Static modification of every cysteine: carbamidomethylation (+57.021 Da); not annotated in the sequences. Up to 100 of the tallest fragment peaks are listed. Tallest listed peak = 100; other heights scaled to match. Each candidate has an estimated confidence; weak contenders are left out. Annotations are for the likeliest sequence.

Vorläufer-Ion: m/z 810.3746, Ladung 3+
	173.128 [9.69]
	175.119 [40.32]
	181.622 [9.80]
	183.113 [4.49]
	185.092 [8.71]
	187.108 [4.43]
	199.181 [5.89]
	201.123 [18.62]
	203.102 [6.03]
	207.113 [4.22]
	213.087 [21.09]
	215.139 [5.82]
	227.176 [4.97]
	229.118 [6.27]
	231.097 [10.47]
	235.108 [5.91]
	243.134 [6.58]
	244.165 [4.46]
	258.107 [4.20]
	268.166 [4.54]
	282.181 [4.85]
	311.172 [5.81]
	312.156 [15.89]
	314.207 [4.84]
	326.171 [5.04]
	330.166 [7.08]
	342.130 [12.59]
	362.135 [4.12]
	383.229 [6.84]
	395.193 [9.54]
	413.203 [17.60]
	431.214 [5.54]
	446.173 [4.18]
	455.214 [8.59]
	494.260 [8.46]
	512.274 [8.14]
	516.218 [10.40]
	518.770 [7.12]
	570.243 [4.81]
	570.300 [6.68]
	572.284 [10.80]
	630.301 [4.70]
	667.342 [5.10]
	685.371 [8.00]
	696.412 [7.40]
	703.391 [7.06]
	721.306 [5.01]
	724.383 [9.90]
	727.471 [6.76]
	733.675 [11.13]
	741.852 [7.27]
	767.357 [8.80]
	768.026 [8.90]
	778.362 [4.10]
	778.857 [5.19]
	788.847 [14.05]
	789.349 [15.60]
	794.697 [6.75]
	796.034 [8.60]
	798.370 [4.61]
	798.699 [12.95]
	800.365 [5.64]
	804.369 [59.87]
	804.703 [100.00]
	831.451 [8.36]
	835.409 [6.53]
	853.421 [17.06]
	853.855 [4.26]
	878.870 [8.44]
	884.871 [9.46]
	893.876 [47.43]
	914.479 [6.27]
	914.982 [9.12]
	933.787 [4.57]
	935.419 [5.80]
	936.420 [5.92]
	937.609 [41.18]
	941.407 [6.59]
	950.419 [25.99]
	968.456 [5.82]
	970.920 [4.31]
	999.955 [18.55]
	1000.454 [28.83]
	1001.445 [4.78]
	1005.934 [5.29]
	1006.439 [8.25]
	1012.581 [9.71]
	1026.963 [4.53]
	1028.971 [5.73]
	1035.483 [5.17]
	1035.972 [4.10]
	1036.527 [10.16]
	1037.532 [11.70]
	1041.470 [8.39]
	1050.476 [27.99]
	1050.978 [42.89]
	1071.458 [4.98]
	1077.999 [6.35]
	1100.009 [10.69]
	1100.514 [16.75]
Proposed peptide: unassigned
Precursor neutral mass: 2428.102 Da

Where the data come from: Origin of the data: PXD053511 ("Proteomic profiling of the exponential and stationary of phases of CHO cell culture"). This one is from Cricetulus griseus. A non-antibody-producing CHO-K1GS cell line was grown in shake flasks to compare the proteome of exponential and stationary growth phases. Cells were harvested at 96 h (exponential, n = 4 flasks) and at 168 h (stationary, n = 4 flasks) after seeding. Sample conditions: strain: CHO-K1GS (non-antibody producing); material: cell pellet; medium: CD FortiCHO with 4 mM L-glutamine; treatment: cycloheximide before harvest; dose: 100 µg/ml for 5 min; time: 96 h (exponential phase). The proteins had been digested by trypsin. How were the spectra acquired? On Orbitrap Eclipse, using HCD.